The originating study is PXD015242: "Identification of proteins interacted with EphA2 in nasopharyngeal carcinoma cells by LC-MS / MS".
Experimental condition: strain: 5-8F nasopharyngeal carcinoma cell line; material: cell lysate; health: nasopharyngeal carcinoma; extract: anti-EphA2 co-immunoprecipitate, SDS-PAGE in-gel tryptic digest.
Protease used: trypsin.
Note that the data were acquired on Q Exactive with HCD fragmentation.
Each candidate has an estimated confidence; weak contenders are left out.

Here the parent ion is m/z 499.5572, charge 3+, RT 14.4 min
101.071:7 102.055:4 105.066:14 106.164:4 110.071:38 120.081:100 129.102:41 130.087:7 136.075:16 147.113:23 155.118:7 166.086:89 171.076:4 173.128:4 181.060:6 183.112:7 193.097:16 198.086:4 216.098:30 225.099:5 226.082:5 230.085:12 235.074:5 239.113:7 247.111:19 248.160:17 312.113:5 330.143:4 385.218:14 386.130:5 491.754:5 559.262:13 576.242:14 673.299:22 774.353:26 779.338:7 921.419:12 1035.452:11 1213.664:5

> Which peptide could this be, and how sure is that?
VM[Oxidation]SQNFTNC[Propionamide]HTK - 90%

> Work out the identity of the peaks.
120.081: immonium F; 129.102: y1-18; 110.071: immonium H; 216.098: int SQ; 774.353: y6; 147.113: y1; 673.299: y5; 247.111: b2; 248.160: y2; 385.218: y3; 576.242: b5; 559.262: y4; 921.419: y7; 1035.452: y8; 183.112: b2-64; 130.087: y1-17; 101.071: immonium Q; 239.113: int HT; 312.113: int C[Propionamide]H; 235.074: int M[Oxidation]S; 198.086: int SQ-18

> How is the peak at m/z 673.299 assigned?
The identity of the m/z 673.299 peak is y5: the last 5 residues (NCHTK), charge 1+.

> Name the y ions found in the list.
y1, y2, y3, y4, y5, y6, y7 and y8.